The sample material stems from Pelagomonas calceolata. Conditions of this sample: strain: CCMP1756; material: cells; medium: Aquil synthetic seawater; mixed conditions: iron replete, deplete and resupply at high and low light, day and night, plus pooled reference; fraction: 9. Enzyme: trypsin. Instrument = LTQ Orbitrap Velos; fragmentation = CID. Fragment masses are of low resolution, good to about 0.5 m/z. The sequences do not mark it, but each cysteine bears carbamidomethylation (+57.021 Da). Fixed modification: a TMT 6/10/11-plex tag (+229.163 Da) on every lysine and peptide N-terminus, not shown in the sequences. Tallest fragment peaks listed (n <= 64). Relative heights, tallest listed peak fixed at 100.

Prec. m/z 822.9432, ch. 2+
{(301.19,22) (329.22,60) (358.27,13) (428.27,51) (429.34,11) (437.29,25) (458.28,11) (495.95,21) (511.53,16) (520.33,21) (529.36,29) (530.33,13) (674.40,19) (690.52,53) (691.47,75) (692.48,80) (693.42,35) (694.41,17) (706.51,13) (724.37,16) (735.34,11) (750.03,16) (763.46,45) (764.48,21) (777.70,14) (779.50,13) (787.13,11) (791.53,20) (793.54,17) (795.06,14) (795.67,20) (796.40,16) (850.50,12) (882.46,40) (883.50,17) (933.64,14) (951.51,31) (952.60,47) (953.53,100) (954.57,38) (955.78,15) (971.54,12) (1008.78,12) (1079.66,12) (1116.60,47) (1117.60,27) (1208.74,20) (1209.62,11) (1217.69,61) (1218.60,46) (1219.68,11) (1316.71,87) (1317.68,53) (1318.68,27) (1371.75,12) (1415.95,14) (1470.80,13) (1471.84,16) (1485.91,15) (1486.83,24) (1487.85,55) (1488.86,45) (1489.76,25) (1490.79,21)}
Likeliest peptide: VVTYASTGAEYVR [99%]
Modified residues: only the fixed ones
Molecular formula: C71[13C]4H118N17[15N]O23
Calculated monoisotopic mass: 1643.8722 Da
Intensity explained: 59%
Backbone bonds with an ion: 11 of 12
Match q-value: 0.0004
Organism: Pelagomonas calceolata
Measured neutral mass: 1643.872 Da
Order taken from the database: G8-A9
Peak annotations: 301.19 (a1), 329.22 (b1), 428.27 (b2), 429.34 (b2 M+1), 437.29 (y3), 529.36 (b3), 530.33 (b3 M+1), 674.40 (b4-H2O), 692.48 (b4), 693.42 (b4 M+1), 694.41 (y6), 763.46 (b5), 764.48 (b5 M+1), 850.50 (b6), 882.46 (y8), 883.50 (y8 M+1), 933.64 (b7-H2O), 951.51 (b7), 953.53 (y9), 954.57 (y9 M+1), 1079.66 (b9), 1116.60 (y10), 1117.60 (y10 M+1), 1208.74 (b10), 1209.62 (b10 M+1), 1217.69 (y11), 1218.60 (y11 M+1), 1316.71 (y12), 1317.68 (y12 M+1), 1371.75 (b11), 1470.80 (b12)